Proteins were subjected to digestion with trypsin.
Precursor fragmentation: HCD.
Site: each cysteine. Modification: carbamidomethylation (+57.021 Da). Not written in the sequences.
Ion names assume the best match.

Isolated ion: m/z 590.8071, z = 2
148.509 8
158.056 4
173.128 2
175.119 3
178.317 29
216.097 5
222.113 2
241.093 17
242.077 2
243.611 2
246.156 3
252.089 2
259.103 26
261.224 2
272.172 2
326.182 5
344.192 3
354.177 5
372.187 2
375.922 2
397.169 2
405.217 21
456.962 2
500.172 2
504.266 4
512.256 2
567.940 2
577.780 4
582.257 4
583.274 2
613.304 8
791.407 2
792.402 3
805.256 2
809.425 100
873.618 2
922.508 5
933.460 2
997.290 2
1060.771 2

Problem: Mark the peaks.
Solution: y_1 (175.119), y_2 (246.156), y_4 (512.256), y_5 (613.304), y_7 (809.425), y_7²⁺ (405.217), y_8 (922.508), b_1 (158.056), b_2 (259.103), b_3 (372.187), y_7-NH3 (792.402), b_2-H2O (241.093), b_2-NH3 (242.077), b_3-H2O (354.177), a_3 (344.192)

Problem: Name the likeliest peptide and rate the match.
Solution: (+43.01)-NTIPVTHEAR (confidence 0.85)

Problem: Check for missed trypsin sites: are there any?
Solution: No site was missed.

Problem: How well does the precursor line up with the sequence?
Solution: Error in ppm: 0.0 (calculated m/z 590.8071).